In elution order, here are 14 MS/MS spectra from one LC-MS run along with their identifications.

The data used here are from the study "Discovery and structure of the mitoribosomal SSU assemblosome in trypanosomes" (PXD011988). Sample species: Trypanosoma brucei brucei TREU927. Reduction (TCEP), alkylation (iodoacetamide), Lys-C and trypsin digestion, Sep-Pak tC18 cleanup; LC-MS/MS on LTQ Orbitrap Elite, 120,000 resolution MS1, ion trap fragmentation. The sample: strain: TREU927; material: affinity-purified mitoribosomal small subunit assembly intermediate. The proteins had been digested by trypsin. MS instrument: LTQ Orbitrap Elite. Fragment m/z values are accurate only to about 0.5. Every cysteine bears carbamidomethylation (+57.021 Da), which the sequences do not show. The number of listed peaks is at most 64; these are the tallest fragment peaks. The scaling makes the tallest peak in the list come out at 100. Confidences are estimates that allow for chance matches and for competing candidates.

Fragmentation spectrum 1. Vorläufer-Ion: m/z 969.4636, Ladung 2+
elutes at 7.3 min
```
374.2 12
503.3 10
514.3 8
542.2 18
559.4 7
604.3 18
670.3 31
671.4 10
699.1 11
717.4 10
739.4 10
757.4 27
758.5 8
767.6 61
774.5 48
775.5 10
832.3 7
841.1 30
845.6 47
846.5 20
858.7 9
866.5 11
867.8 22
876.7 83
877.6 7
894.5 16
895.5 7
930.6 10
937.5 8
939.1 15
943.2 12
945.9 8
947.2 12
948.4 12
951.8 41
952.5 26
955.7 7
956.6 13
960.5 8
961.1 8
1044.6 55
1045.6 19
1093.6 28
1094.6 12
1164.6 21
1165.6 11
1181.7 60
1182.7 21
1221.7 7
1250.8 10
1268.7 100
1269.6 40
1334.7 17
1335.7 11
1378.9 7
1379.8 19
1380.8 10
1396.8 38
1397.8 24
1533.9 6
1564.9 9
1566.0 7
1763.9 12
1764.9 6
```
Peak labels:
  374.2 y3
  503.3 y4
  604.3 y5
  717.4 y6
  774.5 y7
  845.6 y8
  1044.6 y10
  1181.7 y11
  1268.7 y12
  1396.8 y13
  699.1 y13 2+
  1533.9 y14
  767.6 y14 2+
  841.1 y15 2+
  876.7 y16 2+
  542.2 b5
  670.3 b6
  757.4 b7
  894.5 b8
  1093.6 b10
  1164.6 b11
  1221.7 b12
  1334.7 b13
  1564.9 b15
  1763.9 b17
  955.7 y9-H2O
  956.6 y9-NH3
  1378.9 y13-H2O
  1379.8 y13-NH3
  739.4 b7-H2O
  514.3 a5
  866.5 a8
  937.5 a9
  960.5 prec-H2O 2+
  671.4 b6 13C
  758.5 b7 13C
  775.5 y7 13C
  846.5 y8 13C
  895.5 b8 13C
  1045.6 y10 13C
  1094.6 b10 13C
  1165.6 b11 13C
  1182.7 y11 13C
  1269.6 y12 13C
  1335.7 b13 13C
  1380.8 y13-NH3 13C
  1397.8 y13 13C
  1566.0 b15 13C
  1764.9 b17 13C
Suggested sequence: GEAFHQSHAQAGLTEAQR 0.99

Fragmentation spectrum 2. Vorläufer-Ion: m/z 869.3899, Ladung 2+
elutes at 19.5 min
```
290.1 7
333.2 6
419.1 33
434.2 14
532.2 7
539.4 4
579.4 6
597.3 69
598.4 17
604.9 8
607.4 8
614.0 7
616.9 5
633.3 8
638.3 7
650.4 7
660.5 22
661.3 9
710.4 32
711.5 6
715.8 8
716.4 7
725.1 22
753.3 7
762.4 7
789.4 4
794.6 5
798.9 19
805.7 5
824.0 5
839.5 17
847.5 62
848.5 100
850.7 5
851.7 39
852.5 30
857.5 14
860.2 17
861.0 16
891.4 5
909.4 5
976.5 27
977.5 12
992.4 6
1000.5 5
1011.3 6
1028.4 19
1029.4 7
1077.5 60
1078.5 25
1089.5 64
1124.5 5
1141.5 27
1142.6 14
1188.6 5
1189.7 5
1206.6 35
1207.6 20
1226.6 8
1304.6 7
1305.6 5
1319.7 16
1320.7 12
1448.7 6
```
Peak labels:
  333.2 y3
  434.2 y4
  597.3 y5
  710.4 y6
  847.5 y7
  976.5 y8
  1077.5 y9
  539.4 y9 2+
  1206.6 y10
  1319.7 y11
  660.5 y11 2+
  1448.7 y12
  725.1 y12 2+
  789.4 y13 2+
  290.1 b2
  419.1 b3
  532.2 b4
  762.4 b6
  891.4 b7
  1028.4 b8
  1141.5 b9
  1304.6 b10
  579.4 y5-H2O
  1188.6 y10-H2O
  1124.5 b9-NH3
  633.3 a5
  1000.5 a8
  860.2 prec-H2O 2+
  598.4 y5 13C
  711.5 y6 13C
  977.5 y8 13C
  1029.4 b8 13C
  1078.5 y9 13C
  1142.6 b9 13C
  1207.6 y10 13C
  1305.6 b10 13C
  1320.7 y11 13C
Suggested sequence: CEELETEHIYTSAR 0.99

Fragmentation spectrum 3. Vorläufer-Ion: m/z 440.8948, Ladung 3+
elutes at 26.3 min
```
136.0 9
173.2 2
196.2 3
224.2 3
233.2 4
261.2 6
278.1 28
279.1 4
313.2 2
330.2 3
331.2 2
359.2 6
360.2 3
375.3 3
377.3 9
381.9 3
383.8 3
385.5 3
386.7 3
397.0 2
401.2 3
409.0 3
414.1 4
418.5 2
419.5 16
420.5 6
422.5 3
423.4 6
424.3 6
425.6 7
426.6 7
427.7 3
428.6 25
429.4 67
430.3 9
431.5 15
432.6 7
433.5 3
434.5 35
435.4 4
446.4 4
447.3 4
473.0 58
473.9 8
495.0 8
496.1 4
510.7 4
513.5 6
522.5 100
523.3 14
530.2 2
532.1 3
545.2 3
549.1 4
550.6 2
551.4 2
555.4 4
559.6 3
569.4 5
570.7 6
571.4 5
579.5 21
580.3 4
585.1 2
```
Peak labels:
  375.3 y3
  429.4 y7 2+
  473.0 y8 2+
  579.5 y10 2+
  278.1 b2
  377.3 b3
  522.5 y4 or y9 2+
  136.0 imm Y
Suggested sequence: YNVSPTHFSLR 0.99

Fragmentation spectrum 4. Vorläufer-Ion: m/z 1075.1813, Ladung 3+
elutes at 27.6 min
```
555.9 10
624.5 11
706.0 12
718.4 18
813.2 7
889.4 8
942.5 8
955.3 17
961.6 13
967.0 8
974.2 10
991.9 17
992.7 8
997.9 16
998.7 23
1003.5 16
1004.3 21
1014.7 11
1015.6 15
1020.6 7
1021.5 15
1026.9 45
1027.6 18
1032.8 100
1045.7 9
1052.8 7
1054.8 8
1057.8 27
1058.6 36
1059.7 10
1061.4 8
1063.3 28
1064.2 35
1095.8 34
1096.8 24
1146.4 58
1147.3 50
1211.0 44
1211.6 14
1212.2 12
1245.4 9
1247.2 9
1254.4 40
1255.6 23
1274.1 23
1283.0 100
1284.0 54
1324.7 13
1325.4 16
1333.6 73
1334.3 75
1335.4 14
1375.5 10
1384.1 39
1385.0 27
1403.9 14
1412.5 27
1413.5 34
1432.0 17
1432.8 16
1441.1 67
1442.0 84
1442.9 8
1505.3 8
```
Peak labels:
  555.9 y9 2+
  624.5 y10 2+
  813.2 y13 2+
  967.0 y15 2+
  1095.8 y18 2+
  1146.4 y19 2+
  1211.0 y20 2+
  1254.4 y21 2+
  1283.0 y22 2+
  1333.6 y23 2+
  889.4 y23 3+
  1384.1 y24 2+
  1412.5 y25 2+
  1441.1 y26 2+
  1032.8 y28 3+
  1442.0 b27 2+
  1014.7 y16-H2O 2+
Suggested sequence: GASQGGTTGSETGSNCFTLYHFVRPNRPPK 0.99

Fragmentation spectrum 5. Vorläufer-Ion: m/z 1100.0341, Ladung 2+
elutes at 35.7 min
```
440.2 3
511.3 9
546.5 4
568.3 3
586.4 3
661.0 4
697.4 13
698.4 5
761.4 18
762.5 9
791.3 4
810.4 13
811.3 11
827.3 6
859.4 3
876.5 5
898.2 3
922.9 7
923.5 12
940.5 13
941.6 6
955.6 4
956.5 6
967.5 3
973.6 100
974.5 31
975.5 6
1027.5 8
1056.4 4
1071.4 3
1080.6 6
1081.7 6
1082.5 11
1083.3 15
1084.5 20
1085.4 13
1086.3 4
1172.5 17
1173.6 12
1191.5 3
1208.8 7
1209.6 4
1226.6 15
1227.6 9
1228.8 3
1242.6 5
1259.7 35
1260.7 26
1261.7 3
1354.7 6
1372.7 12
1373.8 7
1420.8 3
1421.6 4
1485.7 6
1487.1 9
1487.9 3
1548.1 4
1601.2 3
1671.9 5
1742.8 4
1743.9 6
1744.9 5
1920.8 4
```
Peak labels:
  546.5 y5
  761.4 y7
  876.5 y8
  973.6 y9
  1172.5 y11
  1259.7 y12
  1372.7 y13
  1485.7 y14
  1671.9 y16
  1742.8 y17
  827.3 b9
  940.5 b10
  1027.5 b11
  1226.6 b13
  859.4 y8-NH3
  1084.5 y10-NH3
  1242.6 y12-NH3
  1354.7 y13-H2O
  440.2 b5-NH3
  511.3 b6-NH3
  568.3 b7-NH3
  697.4 b8-NH3
  810.4 b9-NH3
  923.5 b10-NH3
  1080.6 b12-H2O
  1420.8 b15-H2O
  1421.6 b15-NH3
  698.4 b8-NH3 13C
  762.5 y7 13C
  941.6 b10 13C
  974.5 y9 13C
  1085.4 y10-NH3 13C
  1173.6 y11 13C
  1227.6 b13 13C
  1260.7 y12 13C
  1373.8 y13 13C
  1743.9 y17 13C
Suggested sequence: QAAADAGELLSAQPDSQNSGLR 0.90

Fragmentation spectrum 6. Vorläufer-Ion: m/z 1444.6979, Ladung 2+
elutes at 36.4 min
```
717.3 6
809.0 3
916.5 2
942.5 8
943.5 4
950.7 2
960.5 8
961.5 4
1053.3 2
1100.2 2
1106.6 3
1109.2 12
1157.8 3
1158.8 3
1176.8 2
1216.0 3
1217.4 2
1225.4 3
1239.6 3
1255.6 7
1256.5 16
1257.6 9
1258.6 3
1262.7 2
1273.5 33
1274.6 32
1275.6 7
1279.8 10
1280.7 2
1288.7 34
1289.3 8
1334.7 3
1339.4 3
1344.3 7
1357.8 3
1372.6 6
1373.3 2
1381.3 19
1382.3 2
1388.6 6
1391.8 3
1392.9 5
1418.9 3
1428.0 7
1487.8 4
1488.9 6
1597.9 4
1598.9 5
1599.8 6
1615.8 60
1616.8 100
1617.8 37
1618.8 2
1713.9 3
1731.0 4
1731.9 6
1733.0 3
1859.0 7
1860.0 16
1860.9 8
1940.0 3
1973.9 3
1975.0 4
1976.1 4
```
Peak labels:
  1106.6 y9
  1615.8 y14
  1731.0 y15
  1859.0 y16
  1973.9 y17
  1239.6 y21 2+
  1273.5 b11
  1372.6 y12-H2O
  1597.9 y14-H2O
  1598.9 y14-NH3
  1713.9 y15-NH3
  1255.6 b11-H2O
  1256.5 b11-NH3
  1257.6 b11-NH3 13C
  1274.6 b11 13C
  1599.8 y14-NH3 13C
Suggested sequence: NAQPFDIEDKDPQGVQRPSPEVYMK 0.90

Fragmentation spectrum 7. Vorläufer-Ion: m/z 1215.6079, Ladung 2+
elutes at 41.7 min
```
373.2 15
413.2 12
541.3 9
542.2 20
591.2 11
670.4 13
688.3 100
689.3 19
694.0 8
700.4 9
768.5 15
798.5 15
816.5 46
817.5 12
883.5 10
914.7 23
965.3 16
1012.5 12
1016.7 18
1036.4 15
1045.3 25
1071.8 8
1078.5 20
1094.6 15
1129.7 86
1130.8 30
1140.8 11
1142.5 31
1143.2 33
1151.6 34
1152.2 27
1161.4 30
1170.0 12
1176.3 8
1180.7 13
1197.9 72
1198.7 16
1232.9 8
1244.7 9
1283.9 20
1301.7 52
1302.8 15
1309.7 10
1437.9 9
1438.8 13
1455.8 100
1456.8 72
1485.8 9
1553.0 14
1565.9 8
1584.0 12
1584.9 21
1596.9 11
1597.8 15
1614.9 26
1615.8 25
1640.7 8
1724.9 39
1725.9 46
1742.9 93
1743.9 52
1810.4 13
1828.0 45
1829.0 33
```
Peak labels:
  591.2 y4
  688.3 y5
  816.5 y6
  1016.7 y8
  1129.7 y9
  1244.7 y10
  1455.8 y12
  1584.0 y13
  1828.0 y15
  914.7 y15 2+
  965.3 y16 2+
  1045.3 y17 2+
  1094.6 y18 2+
  1151.6 y19 2+
  700.4 b6
  1301.7 b11
  1485.8 b13
  1614.9 b14
  1742.9 b15
  670.4 y5-H2O
  798.5 y6-H2O
  1437.9 y12-H2O
  1438.8 y12-NH3
  1565.9 y13-H2O
  1596.9 b14-H2O
  1597.8 b14-NH3
  1724.9 b15-H2O
  1725.9 b15-NH3
  689.3 y5 13C
  817.5 y6 13C
  1130.8 y9 13C
  1302.8 b11 13C
  1456.8 y12 13C
  1615.8 b14 13C
  1743.9 b15 13C
  1829.0 y15 13C
Suggested sequence: ELVCTPFKPNDLAEKPWEEK 0.99

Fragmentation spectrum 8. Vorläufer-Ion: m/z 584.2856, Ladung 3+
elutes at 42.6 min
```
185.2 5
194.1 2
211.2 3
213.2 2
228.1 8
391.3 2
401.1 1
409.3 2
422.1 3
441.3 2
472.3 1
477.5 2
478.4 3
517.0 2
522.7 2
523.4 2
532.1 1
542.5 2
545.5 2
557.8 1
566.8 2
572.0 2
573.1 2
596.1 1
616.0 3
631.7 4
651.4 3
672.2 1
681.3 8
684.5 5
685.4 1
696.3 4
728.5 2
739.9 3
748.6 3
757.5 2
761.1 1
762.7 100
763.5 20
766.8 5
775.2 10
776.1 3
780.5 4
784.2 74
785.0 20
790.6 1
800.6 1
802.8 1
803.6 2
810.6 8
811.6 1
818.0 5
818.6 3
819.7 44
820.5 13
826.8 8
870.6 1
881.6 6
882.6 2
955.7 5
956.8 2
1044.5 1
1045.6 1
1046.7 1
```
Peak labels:
  651.4 y5
  780.5 y6
  881.6 y7
  441.3 y7 2+
  684.5 y10 2+
  748.6 y11 2+
  784.2 y12 2+
  819.7 y13 2+
  185.2 b2
  775.2 y12-H2O 2+
  810.6 y13-H2O 2+
  882.6 y7 13C
Suggested sequence: IAAQHWYTEELFDK 0.99

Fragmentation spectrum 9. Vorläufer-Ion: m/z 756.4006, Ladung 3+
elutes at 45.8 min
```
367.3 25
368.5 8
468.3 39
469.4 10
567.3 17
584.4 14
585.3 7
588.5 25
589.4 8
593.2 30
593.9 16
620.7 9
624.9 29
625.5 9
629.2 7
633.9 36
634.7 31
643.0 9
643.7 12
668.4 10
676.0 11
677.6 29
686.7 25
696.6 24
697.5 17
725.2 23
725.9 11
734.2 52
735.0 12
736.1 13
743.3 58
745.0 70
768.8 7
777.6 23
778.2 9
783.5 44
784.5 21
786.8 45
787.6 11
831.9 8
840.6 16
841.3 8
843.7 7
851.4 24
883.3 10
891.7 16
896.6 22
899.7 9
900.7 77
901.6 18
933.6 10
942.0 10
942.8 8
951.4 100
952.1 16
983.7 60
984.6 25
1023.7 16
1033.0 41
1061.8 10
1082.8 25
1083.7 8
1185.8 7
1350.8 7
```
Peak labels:
  367.3 y3
  468.3 y4
  567.3 y5
  696.6 y6
  783.5 y7
  896.6 y8
  983.7 y9
  1082.8 y10
  840.6 y16 2+
  588.5 b6
  899.7 b9
  1185.8 b12
  643.0 b13 2+
  686.7 b14 2+
  743.3 b15 2+
  786.8 b16 2+
  851.4 b17 2+
  900.7 b18 2+
  951.4 b19 2+
  1033.0 b20 2+
  1350.8 y13-H2O
  676.0 y13-H2O 2+
  668.4 b7-NH3
  677.6 b14-H2O 2+
  734.2 b15-H2O 2+
  777.6 b16-H2O 2+
  891.7 b18-H2O 2+
  1023.7 b20-H2O 2+
  368.5 y3 13C
  469.4 y4 13C
  589.4 b6 13C
  784.5 y7 13C
  984.6 y9 13C
  1083.7 y10 13C
Suggested sequence: RSSSGLPTIGQTVSLSEVTYGK 0.99

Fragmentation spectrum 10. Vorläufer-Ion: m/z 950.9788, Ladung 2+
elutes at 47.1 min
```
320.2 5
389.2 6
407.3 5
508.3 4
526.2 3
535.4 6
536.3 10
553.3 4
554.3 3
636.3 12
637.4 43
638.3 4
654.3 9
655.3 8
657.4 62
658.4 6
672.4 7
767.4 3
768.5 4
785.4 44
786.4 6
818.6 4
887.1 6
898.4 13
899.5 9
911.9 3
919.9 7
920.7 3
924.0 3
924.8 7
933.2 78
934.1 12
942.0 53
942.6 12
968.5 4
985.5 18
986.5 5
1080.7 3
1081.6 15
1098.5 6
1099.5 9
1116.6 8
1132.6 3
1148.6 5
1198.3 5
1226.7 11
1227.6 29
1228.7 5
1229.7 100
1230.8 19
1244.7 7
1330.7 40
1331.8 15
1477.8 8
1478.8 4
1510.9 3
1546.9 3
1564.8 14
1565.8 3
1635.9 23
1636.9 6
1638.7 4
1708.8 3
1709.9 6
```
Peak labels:
  657.4 y5
  785.4 y6
  985.5 y8
  1132.6 y9
  1229.7 y10
  1330.7 y11
  1477.8 y12
  1564.8 y13
  1635.9 y14
  818.6 y14 2+
  887.1 y15 2+
  672.4 b6
  1116.6 b10
  1244.7 b11
  767.4 y6-H2O
  768.5 y6-NH3
  968.5 y8-NH3
  1546.9 y13-H2O
  320.2 b3-NH3
  407.3 b4-NH3
  553.3 b5-H2O
  654.3 b6-H2O
  1098.5 b10-H2O
  1099.5 b10-NH3
  1226.7 b11-H2O
  1227.6 b11-NH3
  1510.9 b13-NH3
  1638.7 b14-NH3
  1708.8 b15-H2O
  1709.9 b15-NH3
  898.4 y7 or b8-H2O
  942.0 prec-H2O 2+
  658.4 y5 13C
  786.4 y6 13C
  1228.7 b11-NH3 13C
  1230.8 y10 13C
  1331.8 y11 13C
  1478.8 y12 13C
  1565.8 y13 13C
  1636.9 y14 13C
Suggested sequence: QHASFTPFSIQPWQAR 0.99

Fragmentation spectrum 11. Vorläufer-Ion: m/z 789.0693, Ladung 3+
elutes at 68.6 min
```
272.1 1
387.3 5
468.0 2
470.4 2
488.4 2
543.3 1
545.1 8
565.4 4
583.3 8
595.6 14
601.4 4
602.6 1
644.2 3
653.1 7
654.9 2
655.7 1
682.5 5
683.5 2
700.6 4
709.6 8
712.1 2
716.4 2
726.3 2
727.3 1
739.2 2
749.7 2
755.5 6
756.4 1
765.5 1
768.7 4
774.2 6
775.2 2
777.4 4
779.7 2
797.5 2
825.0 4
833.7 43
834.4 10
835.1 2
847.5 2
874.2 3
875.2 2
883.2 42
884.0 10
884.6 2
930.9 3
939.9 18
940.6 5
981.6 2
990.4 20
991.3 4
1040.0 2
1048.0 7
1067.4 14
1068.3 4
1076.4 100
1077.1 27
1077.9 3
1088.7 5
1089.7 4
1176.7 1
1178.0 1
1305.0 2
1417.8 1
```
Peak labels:
  1088.7 y10
  545.1 y10 2+
  595.6 y11 2+
  653.1 y12 2+
  1417.8 y13
  833.7 y15 2+
  883.2 y16 2+
  939.9 y17 2+
  990.4 y18 2+
  1076.4 y20 2+
  387.3 b4
  488.4 b5
  601.4 b6
  700.6 b7
  644.2 y12-H2O 2+
  774.2 y14-H2O 2+
  874.2 y16-H2O 2+
  1067.4 y20-H2O 2+
  682.5 b7-H2O
  583.3 b6-H2O or y16-H2O 3+
  602.6 b6 13C
  683.5 b7-H2O 13C
  1089.7 y10 13C
Suggested sequence: TLGDTLVTFIDTPGHAAFTTMR 0.99

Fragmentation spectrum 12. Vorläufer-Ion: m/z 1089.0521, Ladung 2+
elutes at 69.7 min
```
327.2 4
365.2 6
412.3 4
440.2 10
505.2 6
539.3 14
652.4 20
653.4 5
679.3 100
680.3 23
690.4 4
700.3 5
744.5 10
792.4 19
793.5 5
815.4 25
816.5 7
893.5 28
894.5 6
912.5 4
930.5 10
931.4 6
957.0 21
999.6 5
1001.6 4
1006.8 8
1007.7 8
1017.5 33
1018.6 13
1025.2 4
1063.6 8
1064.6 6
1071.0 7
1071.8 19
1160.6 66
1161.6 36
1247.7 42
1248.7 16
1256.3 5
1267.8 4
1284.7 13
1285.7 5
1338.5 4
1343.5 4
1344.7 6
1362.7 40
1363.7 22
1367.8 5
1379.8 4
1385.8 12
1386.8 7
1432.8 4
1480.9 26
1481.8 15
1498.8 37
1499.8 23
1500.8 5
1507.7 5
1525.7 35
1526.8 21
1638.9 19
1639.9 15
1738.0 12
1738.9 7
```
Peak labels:
  365.2 y3
  679.3 y6
  792.4 y7
  893.5 y8
  1006.8 y9
  1063.6 y10
  1160.6 y11
  1247.7 y12
  1362.7 y13
  1525.7 y14
  1638.9 y15
  1738.0 y16
  327.2 b3
  440.2 b4
  539.3 b5
  652.4 b6
  815.4 b7
  930.5 b8
  1017.5 b9
  1284.7 b12
  1385.8 b13
  1498.8 b14
  1344.7 y13-H2O
  1507.7 y14-H2O
  912.5 b8-H2O
  999.6 b9-H2O
  1267.8 b12-NH3
  1367.8 b13-H2O
  1480.9 b14-H2O
  412.3 a4
  653.4 b6 13C
  680.3 y6 13C
  793.5 y7 13C
  816.5 b7 13C
  894.5 y8 13C
  931.4 b8 13C
  1018.6 b9 13C
  1064.6 y10 13C
  1161.6 y11 13C
  1248.7 y12 13C
  1285.7 b12 13C
  1363.7 y13 13C
  1386.8 b13 13C
  1499.8 b14 13C
  1526.8 y14 13C
  1639.9 y15 13C
  1738.9 y16 13C
Suggested sequence: DPNIVLYDSPGLTLPGCFAK 0.99

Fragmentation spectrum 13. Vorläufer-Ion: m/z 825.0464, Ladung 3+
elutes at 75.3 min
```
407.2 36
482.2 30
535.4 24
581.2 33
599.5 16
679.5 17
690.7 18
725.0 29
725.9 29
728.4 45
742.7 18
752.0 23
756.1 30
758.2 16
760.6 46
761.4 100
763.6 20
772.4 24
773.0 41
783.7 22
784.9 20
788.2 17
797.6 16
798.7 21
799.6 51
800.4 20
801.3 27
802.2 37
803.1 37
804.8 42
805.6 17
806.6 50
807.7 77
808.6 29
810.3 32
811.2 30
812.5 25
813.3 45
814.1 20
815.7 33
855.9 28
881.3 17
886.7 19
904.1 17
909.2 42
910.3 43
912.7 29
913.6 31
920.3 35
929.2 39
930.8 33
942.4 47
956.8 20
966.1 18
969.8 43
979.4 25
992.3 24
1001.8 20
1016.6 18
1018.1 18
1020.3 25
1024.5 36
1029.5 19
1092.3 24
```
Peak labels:
  407.2 y3
  535.4 y4
  910.3 y7
  1024.5 y8
  679.5 y11 2+
  772.4 y13 2+
  929.2 y16 2+
  913.6 b17 2+
  763.6 y6 or y13-H2O 2+
Suggested sequence: ESAETVEAIADAYVNM(ox)DLQTMR 0.90

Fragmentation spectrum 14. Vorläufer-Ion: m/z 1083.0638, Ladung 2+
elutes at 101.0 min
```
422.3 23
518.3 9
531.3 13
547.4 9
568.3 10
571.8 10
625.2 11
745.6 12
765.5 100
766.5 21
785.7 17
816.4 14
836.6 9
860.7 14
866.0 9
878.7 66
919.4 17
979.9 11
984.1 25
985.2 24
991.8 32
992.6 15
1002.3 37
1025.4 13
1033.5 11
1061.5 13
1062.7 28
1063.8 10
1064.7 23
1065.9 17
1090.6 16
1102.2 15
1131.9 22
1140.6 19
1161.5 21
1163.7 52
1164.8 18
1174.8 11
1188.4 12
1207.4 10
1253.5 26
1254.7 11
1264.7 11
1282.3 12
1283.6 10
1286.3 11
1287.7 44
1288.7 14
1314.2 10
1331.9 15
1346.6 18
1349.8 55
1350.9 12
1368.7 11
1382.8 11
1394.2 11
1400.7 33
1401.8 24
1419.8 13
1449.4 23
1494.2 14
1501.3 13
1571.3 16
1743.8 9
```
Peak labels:
  422.3 y4
  765.5 y7
  878.7 y8
  991.8 y9
  1062.7 y10
  1163.7 y11
  1349.8 y12
  816.4 b7
  1002.3 b8
  1174.8 b10
  1287.7 b11
  1400.7 b12
  1743.8 b15
  860.7 y8-H2O
  1382.8 b12-H2O
  766.5 y7 13C
  992.6 y9 13C
  1063.8 y10 13C
  1164.8 y11 13C
  1288.7 b11 13C
  1350.9 y12 13C
  1401.8 b12 13C
Suggested sequence: ACEQLDVWTAILPFVGAFK 0.90